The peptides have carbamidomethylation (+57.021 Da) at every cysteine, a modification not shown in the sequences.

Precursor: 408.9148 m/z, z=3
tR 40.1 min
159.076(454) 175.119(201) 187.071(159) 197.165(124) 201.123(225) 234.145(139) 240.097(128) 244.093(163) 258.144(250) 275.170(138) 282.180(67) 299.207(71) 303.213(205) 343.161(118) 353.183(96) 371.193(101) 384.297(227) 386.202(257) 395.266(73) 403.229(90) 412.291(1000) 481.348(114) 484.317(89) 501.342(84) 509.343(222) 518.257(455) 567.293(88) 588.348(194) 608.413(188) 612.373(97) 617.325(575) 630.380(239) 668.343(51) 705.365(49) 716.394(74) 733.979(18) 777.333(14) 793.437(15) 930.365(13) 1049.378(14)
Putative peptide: KVALPVVDQQK (99%)
PTMs: none; Molecular formula: C55H97N15O16; Monoisotopic mass: 1223.7238 Da; Cleavages seen: 7 of 10; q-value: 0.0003; Protein: Coagulation factor IX-like (LOC106612366, A0A1S3SX40); Position in protein: 386-396; Taxon: Salmo salar; Observed mass: 1223.723 Da
Annotation: {"275.17": "y2", "403.23": "y3", "518.26": "y4", "617.33": "y5", "716.39": "y6", "299.21": "b3", "412.29": "b4", "509.34": "b5", "608.41": "b6", "258.14": "y2-NH3", "386.20": "y3-NH3", "282.18": "b3-NH3", "395.27": "b4-NH3", "384.30": "a4", "481.35": "a5", "244.09": "internal DQ", "343.16": "internal VDQ"}

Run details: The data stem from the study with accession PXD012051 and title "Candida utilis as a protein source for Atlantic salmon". The sample is from Salmo salar. The sample: material: blood plasma. The proteins underwent trypsin digestion. Spectrometer: Q Exactive.